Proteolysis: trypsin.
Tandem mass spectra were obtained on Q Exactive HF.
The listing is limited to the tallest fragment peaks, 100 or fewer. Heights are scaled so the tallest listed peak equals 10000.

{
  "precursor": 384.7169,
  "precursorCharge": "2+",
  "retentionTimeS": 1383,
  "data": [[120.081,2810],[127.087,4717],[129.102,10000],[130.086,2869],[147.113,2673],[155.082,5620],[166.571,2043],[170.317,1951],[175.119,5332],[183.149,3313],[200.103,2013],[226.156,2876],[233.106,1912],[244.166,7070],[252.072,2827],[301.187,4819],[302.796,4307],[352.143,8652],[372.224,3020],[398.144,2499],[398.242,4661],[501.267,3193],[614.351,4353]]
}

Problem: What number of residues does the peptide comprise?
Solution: Length: 8 residues.

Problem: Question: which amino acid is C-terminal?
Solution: That is lysine (K).

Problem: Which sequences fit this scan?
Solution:
1. GPIEAGPK - almost certain

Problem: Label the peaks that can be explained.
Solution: y1 147.113; y2 244.166; y3 301.187; y4 372.224; y5 501.267; y6 614.351; b2 155.082; y1-H2O 129.102; y1-NH3 130.086; y2-H2O 226.156; a2 127.087